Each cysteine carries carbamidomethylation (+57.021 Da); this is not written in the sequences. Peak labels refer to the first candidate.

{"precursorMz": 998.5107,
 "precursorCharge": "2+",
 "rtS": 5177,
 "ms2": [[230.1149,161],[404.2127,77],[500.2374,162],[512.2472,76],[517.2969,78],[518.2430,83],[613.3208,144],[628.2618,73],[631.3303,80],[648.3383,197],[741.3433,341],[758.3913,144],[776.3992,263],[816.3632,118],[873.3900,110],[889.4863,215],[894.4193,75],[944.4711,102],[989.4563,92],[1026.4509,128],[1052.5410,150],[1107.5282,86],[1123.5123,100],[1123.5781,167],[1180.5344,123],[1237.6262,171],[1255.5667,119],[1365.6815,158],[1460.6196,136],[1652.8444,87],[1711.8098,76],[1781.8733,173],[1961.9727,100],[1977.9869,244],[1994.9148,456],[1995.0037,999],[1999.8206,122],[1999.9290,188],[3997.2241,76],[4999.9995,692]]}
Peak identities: 404.2127 -> y4, 517.2969 -> y5 +I, 648.3383 -> y6 +M, 776.3992 -> y7 +Q, 889.4863 -> y8 +L, 1052.5410 -> y9 +Y, 1123.5781 -> y10 +A, 1237.6262 -> y11 +N, 1365.6815 -> y12 +Q, 1652.8444 -> y15 +SSI, 1781.8733 -> y16 +E, 518.2430 -> b5, 631.3303 -> b6 +I, 944.4711 -> b9 +QNA, 1107.5282 -> b10 +Y, 758.3913 -> y7-H2O, 500.2374 -> b5-H2O, 613.3208 -> b6-H2O
Call: TIESSIQNAYLQMIDAAK (0.95)
PTMs: none
Molecular formula: C86H142N22O30S
Mass error: +4.3 ppm
Cleavages seen: 12 of 17
Precursor neutral mass: 1995.007 Da

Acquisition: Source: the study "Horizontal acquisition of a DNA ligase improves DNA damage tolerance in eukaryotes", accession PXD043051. The material is from Adineta vaga. Recorded for this sample: material: whole animal soluble protein extract. The peptides come from proteins digested with trypsin. Recorded on timsTOF Pro.